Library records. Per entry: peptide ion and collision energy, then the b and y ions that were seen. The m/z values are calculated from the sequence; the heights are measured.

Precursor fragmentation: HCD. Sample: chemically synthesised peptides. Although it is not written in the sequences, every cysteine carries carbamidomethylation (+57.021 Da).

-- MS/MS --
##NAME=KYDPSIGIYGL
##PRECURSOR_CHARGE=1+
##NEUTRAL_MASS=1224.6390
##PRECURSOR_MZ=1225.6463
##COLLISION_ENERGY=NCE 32
352.187[22] = y3
407.193[72] = b3
591.277[25] = b5
704.361[66] = b6
761.383[44] = b7
819.461[100] = y8
874.467[65] = b8
1037.530[29] = b9
1094.552[14] = b10

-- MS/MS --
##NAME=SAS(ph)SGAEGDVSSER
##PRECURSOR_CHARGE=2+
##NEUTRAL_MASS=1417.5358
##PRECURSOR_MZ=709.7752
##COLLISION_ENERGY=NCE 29
159.076[13] = b2
175.119[7] = y1
304.162[4] = y2
326.075[6] = b3
391.194[12] = y3
470.128[1] = b5
475.215[4] = y9(2+)
478.226[36] = y4
503.725[1] = y10(2+)
547.241[2] = y11(2+)
577.294[29] = y5
630.741[2] = y12(2+)
670.208[1] = b7
692.321[18] = y6
749.342[100] = y7
842.256[1] = b9
878.385[77] = y8
949.422[50] = y9
1006.444[51] = y10
1093.476[25] = y11
1260.474[4] = y12

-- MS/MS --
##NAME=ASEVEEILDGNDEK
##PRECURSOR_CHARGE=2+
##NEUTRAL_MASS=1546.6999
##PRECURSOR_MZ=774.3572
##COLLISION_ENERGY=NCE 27
147.113[4] = y1
159.076[13] = b2
276.155[9] = y2
288.119[47] = b3
387.187[22] = b4
391.182[6] = y3
505.225[5] = y4
516.230[13] = b5
562.247[49] = y5
581.267[1] = y10(2+)
630.801[2] = y11(2+)
645.273[25] = b6
677.274[73] = y6
695.323[1] = y12(2+)
758.357[17] = b7
790.358[100] = y7
871.441[6] = b8
903.442[55] = y8
986.468[2] = b9
1032.484[63] = y9
1161.527[94] = y10
1260.595[28] = y11
1389.638[5] = y12

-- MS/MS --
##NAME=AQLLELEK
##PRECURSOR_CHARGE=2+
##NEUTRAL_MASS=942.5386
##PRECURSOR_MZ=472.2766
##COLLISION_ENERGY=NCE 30
147.113[21] = y1
200.103[55] = b2
276.155[10] = y2
313.187[9] = b3
389.239[17] = y3
518.282[20] = y4
555.314[1] = b5
631.366[39] = y5
744.450[100] = y6
872.509[2] = y7

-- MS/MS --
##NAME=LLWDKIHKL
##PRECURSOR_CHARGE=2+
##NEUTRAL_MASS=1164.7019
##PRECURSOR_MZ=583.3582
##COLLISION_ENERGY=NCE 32
132.102[3] = y1
227.175[29] = b2
260.197[33] = y2
397.256[41] = y3
413.255[3] = b3
470.274[57] = y7(2+)
510.340[10] = y4
517.811[22] = b8(2+)
526.816[55] = y8(2+)
528.282[4] = b4
638.435[21] = y5
656.377[6] = b5
753.462[43] = y6
769.461[9] = b6
906.520[13] = b7
939.541[100] = y7
1034.615[2] = b8
1052.625[13] = y8

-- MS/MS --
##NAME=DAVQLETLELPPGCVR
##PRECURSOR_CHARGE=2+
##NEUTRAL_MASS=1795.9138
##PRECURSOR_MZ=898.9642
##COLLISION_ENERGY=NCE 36
175.119[10] = y1
187.071[14] = b2
286.140[13] = b3
414.198[10] = b4
491.239[2] = y4
527.282[6] = b5
588.292[8] = y5
656.325[2] = b6
685.345[100] = y6
757.373[2] = b7
798.429[25] = y7
841.451[1] = y15(2+)
927.472[21] = y8
1040.556[10] = y9
1141.603[19] = y10
1270.646[14] = y11
1383.730[5] = y12

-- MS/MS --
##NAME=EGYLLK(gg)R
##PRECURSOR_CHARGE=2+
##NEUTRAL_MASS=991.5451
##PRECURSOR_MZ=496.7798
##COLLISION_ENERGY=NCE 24
175.119[20] = y1
187.071[7] = b2
322.216[12] = y4(2+)
350.135[22] = b3
403.748[14] = y5(2+)
417.257[60] = y2
432.259[6] = y6(2+)
463.219[6] = b4
530.341[100] = y3
576.303[2] = b5
643.425[59] = y4
806.488[12] = y5
818.441[2] = b6
863.510[5] = y6

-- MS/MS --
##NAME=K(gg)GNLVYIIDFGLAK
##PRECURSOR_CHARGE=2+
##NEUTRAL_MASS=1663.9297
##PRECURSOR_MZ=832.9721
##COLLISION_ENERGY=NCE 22
147.113[6] = y1
218.150[7] = y2
300.167[10] = b2
388.255[6] = y4
414.210[14] = b3
527.294[33] = b4
535.324[20] = y5
626.362[76] = b5
650.351[21] = y6
763.435[26] = y7
789.425[22] = b6
876.519[29] = y8
902.509[21] = b7
1015.594[17] = b8
1039.582[100] = y9
1130.620[13] = b9
1138.651[42] = y10
1251.735[10] = y11
1277.689[6] = b10
1365.778[11] = y12
1422.799[5] = y13
1447.794[4] = b12
1518.832[4] = b13

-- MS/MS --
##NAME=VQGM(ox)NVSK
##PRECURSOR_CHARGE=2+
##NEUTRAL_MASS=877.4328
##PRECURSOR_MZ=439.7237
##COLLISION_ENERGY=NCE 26
147.113[4] = y1
228.134[26] = b2
234.145[10] = y2
285.156[1] = b3
333.213[2] = y3
390.189[21] = y7(2+)
447.256[4] = y4
546.234[1] = b5
594.292[2] = y5
645.302[1] = b6
651.313[100] = y6
779.372[20] = y7

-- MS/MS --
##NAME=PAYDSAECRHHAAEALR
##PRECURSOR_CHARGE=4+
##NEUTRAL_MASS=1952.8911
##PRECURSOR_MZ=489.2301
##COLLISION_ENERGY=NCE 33
169.097[37] = b2
175.119[34] = y1
288.203[2] = y2
332.160[6] = b3
359.240[26] = y3
384.212[31] = y7(2+)
407.540[8] = y10(3+)
442.188[9] = b11(3+)
447.187[8] = b4
450.555[2] = y11(3+)
452.741[2] = y8(2+)
465.867[3] = b12(3+)
488.283[27] = y4
503.244[33] = y13(3+)
525.719[5] = b9(2+)
530.792[7] = y9(2+)
532.560[2] = b14(3+)
534.219[3] = b5
541.587[22] = y14(3+)
559.320[75] = y5
594.249[22] = b10(2+)
595.941[56] = y15(3+)
610.807[32] = y10(2+)
619.620[41] = y16(3+)
630.357[69] = y6
662.778[2] = b11(2+)
675.328[26] = y11(2+)
710.847[23] = y12(2+)
754.363[70] = y13(2+)
767.416[13] = y7
811.876[100] = y14(2+)
893.408[5] = y15(2+)
904.475[7] = y8

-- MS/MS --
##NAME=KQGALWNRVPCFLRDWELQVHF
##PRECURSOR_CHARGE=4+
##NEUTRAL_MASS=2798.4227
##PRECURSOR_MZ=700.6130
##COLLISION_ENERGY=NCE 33
166.086[14] = y1
257.161[7] = b2
303.145[100] = y2
385.219[2] = b4
402.214[11] = y3
477.767[4] = b8(2+)
498.303[1] = b5
527.301[2] = b9(2+)
530.272[2] = y4
582.952[1] = y13(3+)
643.356[2] = y5
655.843[2] = b11(2+)
706.023[1] = y16(3+)
719.699[11] = b17(3+)
729.377[1] = b12(2+)
757.393[10] = b18(3+)
768.049[2] = y17(3+)
800.079[24] = b19(3+)
805.744[2] = y18(3+)
829.423[2] = y19(3+)
833.102[5] = b20(3+)
848.430[25] = y20(3+)
873.925[4] = y13(2+)
891.117[22] = y21(3+)
921.483[2] = b15(2+)
923.459[1] = y14(2+)
1058.531[2] = y16(2+)
1079.044[4] = b17(2+)
1135.586[13] = b18(2+)
1199.615[7] = b19(2+)

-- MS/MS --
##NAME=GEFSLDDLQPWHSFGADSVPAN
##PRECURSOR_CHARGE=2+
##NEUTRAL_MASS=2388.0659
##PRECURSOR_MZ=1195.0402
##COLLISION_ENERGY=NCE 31
133.061[5] = y1
187.071[4] = b2
204.098[12] = y2
301.151[100] = y3
334.140[2] = b3
400.219[3] = y4
649.283[1] = b6
764.310[2] = b7
877.405[3] = y9
1005.452[2] = b9
1384.628[3] = y13
1425.643[2] = b12

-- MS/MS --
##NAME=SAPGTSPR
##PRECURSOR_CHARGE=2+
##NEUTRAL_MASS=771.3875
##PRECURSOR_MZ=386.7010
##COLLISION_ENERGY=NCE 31
159.076[9] = b2
175.119[16] = y1
256.129[2] = b3
272.172[5] = y2
307.666[77] = y6(2+)
359.204[8] = y3
460.251[26] = y4
517.273[100] = y5
614.326[38] = y6

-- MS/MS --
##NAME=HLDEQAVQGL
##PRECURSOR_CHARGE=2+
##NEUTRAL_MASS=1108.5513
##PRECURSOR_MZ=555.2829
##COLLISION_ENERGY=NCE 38
132.102[37] = y1
189.123[29] = y2
251.150[36] = b2
312.143[9] = b5(2+)
317.182[7] = y3
347.661[4] = b6(2+)
366.177[19] = b3
495.220[23] = b4
623.278[63] = b5
694.315[100] = b6
793.384[20] = b7
921.442[2] = b8
978.464[1] = b9